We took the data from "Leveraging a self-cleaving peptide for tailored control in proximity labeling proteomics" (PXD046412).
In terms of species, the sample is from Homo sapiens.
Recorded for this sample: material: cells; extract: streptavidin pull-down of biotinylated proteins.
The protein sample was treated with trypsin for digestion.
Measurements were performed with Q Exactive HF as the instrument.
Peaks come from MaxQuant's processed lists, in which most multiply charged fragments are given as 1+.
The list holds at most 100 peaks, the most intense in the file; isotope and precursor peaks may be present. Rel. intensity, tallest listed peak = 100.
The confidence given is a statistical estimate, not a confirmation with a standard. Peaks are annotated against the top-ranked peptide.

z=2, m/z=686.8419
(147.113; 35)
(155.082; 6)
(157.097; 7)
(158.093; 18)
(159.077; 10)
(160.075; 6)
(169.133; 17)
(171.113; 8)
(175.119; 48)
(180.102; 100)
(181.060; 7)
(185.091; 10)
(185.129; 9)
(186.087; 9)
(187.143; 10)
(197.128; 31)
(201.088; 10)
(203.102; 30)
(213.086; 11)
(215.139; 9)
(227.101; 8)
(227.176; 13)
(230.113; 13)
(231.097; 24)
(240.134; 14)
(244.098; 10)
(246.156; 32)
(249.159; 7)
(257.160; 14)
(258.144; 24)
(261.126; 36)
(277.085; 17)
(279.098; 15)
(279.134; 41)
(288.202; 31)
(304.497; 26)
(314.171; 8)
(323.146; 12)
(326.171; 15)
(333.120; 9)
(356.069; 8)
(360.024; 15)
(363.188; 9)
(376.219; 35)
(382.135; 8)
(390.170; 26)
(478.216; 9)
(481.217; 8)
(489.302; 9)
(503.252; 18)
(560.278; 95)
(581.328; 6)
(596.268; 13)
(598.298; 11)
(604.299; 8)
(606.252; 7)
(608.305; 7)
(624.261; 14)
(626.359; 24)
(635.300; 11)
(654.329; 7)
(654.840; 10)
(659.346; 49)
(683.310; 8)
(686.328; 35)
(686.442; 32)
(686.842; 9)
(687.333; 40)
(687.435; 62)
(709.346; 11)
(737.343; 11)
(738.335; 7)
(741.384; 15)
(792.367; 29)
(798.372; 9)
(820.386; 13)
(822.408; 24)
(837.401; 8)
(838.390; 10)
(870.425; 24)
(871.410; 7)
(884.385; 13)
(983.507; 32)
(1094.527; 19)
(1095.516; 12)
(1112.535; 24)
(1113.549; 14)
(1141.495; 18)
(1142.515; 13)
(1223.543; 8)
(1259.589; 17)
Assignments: y1 at 147.113, y3 at 376.219, y4 at 489.302, y5 at 626.359, y6 at 741.384, y7 at 870.425, y8 at 983.507, y9 at 1112.535, y10 at 1259.589, b2 at 261.126, b3 at 390.170, b4 at 503.252, b7 at 884.385, y2-18 at 257.160, y2-17 at 258.144, y9-18 at 1094.527, y9-17 at 1095.516, b2-64 at 197.128, b3-64 at 326.171, b7-64 at 820.386, prec-64^2+ at 654.840, prec^2+ at 686.842, internal EDH at 382.135
Likeliest peptide: IM(+15.99)ELEDHITQK
Est. probability: 99%
Monoisotopic mass: 1371.6704 Da
Intensity explained: 27%
Backbone bonds with an ion: 9 of 10
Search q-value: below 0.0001
Source protein: Golgin subfamily A member 4 (GOLGA4, Q13439)
Residues: 1527-1537
Measured neutral mass: 1371.669 Da
Order not fixed by the main ion series: T9-Q10